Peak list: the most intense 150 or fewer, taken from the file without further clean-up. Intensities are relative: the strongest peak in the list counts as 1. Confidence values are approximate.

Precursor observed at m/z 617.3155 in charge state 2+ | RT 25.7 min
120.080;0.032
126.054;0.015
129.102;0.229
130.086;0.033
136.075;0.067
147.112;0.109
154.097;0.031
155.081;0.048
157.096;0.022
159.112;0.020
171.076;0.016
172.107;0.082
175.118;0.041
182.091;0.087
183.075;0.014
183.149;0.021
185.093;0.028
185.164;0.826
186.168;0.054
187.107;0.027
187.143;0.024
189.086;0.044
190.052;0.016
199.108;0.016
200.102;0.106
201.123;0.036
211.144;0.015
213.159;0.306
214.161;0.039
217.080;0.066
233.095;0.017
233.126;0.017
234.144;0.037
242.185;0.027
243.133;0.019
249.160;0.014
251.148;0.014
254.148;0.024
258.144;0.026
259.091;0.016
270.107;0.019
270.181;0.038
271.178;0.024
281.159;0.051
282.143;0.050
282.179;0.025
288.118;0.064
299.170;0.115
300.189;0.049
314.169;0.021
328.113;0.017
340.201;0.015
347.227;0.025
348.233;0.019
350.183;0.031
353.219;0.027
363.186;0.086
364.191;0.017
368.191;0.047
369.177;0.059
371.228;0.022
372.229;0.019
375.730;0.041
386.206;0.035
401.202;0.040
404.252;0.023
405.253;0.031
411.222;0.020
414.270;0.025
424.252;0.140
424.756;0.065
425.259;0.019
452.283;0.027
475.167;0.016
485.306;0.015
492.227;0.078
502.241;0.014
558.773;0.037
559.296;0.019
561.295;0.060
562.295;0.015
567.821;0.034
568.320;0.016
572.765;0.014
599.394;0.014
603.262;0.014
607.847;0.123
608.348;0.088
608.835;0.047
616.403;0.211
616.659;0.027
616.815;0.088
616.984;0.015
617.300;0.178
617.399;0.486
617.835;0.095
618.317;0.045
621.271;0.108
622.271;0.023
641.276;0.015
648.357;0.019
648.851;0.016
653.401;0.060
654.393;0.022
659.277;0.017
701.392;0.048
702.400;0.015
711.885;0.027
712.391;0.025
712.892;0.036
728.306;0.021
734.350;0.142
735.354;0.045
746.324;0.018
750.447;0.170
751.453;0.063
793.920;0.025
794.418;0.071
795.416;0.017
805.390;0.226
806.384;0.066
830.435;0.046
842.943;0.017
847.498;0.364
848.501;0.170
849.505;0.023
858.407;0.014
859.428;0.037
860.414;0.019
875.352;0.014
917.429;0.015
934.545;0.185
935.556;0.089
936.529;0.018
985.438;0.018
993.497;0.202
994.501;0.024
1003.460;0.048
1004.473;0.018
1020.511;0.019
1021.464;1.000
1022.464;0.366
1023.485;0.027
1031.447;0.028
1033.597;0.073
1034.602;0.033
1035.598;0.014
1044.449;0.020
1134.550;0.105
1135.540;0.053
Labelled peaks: y1 +K at 147.112 | y3 +SE at 363.186 | y4 +E at 492.227 | y5 +E at 621.271 | y6 +L at 734.350 | y7 +A at 805.390 | y9 +SE at 1021.464 | y10 +L at 1134.550 | b2 +VL at 213.159 | b3 +S at 300.189 | y1-H2O at 129.102 | y1-NH3 at 130.086 | y2-H2O at 258.144 | y5-H2O at 603.262 | y9-H2O at 1003.460 | y10-H2O++ at 558.773 | b3-H2O at 282.179 | b4-H2O at 411.222 | a2 at 185.164 | int SE-CO at 189.086 | int LS at 201.123 | int SE at 217.080 | int LE at 243.133 | int EE at 259.091 | int SEA-H2O at 270.107 | int SEA at 288.118 | int EAL at 314.169 | int LSEA at 401.202 | int EESE at 475.167 | a2 iso1 at 186.168 | b2 iso1 at 214.161 | y3 iso1 at 364.191 | y5 iso1 at 622.271 | y6 iso1 at 735.354 | y9 iso1 at 1022.464
Plausible peptides:
* VLSEALEESEK (confidence 99%)
Modified residues: none; Backbone bonds with an ion: 9 of 10; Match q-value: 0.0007; Species: Caenorhabditis elegans; Observed mass: 1232.616 Da; Order taken from the database: S9-E10

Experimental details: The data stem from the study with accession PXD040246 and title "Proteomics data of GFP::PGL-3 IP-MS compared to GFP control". The biological material was derived from Caenorhabditis elegans. The proteins underwent trypsin digestion. The instrument in this experiment was Orbitrap Exploris 480; ions were fragmented by HCD.